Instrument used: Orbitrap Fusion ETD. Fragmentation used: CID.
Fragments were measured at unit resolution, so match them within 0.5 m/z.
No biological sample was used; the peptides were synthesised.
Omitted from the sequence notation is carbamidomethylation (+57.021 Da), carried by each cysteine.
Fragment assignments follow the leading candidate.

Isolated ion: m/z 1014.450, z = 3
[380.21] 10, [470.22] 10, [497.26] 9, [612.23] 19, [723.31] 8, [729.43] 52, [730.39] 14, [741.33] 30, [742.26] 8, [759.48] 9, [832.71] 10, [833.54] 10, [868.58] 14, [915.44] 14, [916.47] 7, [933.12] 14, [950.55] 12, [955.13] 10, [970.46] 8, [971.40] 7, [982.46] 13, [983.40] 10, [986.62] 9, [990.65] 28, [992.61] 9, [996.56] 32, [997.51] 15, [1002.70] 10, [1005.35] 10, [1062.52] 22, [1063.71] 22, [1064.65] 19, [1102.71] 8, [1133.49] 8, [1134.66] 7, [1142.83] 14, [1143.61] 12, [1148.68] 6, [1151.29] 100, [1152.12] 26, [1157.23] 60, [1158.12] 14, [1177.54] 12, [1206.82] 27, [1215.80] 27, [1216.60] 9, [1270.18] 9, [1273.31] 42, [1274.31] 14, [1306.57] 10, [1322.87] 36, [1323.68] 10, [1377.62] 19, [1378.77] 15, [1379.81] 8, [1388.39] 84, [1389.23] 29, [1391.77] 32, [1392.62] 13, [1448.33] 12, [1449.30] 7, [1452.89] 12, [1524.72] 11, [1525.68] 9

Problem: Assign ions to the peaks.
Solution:
729.43 → y6+
915.44 → y7+ +W
1062.52 → y8+ +F
1177.54 → y9+ +D
1306.57 → y10+ +E
1377.62 → y11+ +A
1524.72 → y12+ +F
955.13 → y15++ +CSH
1102.71 → y18++ +PVV
1151.29 → y19++ +P
1215.80 → y20++ +E
1273.31 → y21++ +D
1322.87 → y22++ +V
1388.39 → y23++ +M
1452.89 → y24++ +E
497.26 → b4+
612.23 → b5+ +D
741.33 → b6+ +E
1133.49 → b10+
759.48 → b13++ +CSH
832.71 → b14++ +F
868.58 → b15++ +A
933.12 → b16++ +E
990.65 → b17++ +D
1157.23 → b19++ +FW
1270.18 → b21++ +PE
1391.77 → b23++ +QD
1448.33 → b24++ +I
380.21 → b3-H2O+
723.31 → b6-H2O+
730.39 → y6+ isotope
742.26 → b6+ isotope
916.47 → y7+ isotope
1134.66 → b10+ isotope
1378.77 → y11+ isotope
1525.68 → y12+ isotope

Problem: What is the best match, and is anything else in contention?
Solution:
1. HEMVDEPPVVCSHFAEDFWPEQDIK (confident)

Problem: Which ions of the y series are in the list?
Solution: y6, y7, y8, y9, y10, y11, y12, y15, y18, y19, y20, y21, y22, y23 and y24.

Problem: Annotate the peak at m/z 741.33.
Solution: It is b6+ at m/z 741.33: the first 6 residues (HEMVDE), charge 1+.

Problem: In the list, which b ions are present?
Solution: b4, b5, b6, b10, b13, b14, b15, b16, b17, b19, b21, b23 and b24.

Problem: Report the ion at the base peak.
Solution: m/z 1151.29 is y19++: the last 19 residues (PPVVCSHFAEDFWPEQDIK), charge 2+.